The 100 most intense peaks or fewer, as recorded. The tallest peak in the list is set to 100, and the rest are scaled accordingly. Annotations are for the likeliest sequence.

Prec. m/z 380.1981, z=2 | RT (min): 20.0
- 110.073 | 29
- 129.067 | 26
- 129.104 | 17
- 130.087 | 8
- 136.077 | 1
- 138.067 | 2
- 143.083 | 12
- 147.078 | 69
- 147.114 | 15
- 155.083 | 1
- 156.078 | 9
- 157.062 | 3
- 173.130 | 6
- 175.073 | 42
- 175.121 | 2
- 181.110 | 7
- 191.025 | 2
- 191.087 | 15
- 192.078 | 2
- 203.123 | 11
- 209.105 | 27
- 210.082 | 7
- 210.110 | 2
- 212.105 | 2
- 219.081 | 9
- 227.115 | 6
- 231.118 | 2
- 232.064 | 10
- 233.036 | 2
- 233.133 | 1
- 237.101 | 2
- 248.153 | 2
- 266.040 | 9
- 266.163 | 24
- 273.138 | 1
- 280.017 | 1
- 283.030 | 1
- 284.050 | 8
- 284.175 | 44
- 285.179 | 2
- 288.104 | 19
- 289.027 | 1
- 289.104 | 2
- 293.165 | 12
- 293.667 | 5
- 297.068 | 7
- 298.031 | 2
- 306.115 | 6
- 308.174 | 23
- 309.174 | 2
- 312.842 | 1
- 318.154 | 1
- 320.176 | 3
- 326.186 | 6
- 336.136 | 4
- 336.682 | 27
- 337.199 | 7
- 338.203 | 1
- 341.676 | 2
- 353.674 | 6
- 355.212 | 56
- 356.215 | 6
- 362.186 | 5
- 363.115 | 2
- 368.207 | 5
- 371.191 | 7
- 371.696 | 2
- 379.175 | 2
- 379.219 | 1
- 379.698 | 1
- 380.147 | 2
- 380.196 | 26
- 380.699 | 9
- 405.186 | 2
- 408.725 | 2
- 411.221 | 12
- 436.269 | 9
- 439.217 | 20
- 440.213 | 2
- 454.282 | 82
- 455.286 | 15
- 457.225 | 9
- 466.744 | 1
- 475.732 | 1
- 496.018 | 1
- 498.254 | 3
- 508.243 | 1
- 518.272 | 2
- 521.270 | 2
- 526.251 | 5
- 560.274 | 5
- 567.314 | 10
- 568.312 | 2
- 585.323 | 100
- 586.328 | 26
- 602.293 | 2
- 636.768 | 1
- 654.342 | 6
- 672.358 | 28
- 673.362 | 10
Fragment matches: 147.114 -> y1 +K, 284.175 -> y2 +H, 355.212 -> y3 +A, 454.282 -> y4 +V, 585.323 -> y5 +M, 293.165 -> y5^2, 672.358 -> y6 +S, 336.682 -> y6^2, 175.073 -> b2 +SS, 306.115 -> b3 +M, 405.186 -> b4 +V, 129.104 -> y1-H2O, 130.087 -> y1-NH3, 266.163 -> y2-H2O, 337.199 -> y3-H2O, 436.269 -> y4-H2O, 654.342 -> y6-H2O, 157.062 -> b2-H2O, 288.104 -> b3-H2O, 147.078 -> a2, 371.191 -> precursor-H2O^2, 380.196 -> precursor^2, 181.110 -> internal-AH-CO, 191.087 -> internal-SM-CO, 203.123 -> internal-MV-CO, 209.105 -> internal-AH, 219.081 -> internal-SM, 231.118 -> internal-MV, 308.174 -> internal-VAH, 439.217 -> internal-MVAH, 110.073 -> immonium H, 210.110 -> internal-AH iso1, 285.179 -> y2 iso1, 289.104 -> b3-H2O iso1, 293.667 -> y5^2 iso1, 309.174 -> internal-VAH iso1, 338.203 -> y3-H2O iso1, 356.215 -> y3 iso1, 371.696 -> precursor-H2O^2 iso1, 380.699 -> precursor^2 iso1, 455.286 -> y4 iso1, 586.328 -> y5 iso1, 673.362 -> y6 iso1
Shortlist:
- SSMVAHK (99%)
PTMs: none
Calculated monoisotopic mass: 758.3745 Da
Precursor mass error: +9.4 ppm
Matched intensity: 78%
Backbone bonds with an ion: 6 of 6
Protein match: Protein phosphatase 1E (PPM1E, Q8WY54)
Position in protein: 461-467
Organism: Homo sapiens
Observed mass: 758.382 Da

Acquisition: In terms of species, the sample is from Homo sapiens. Fragmentation | HCD.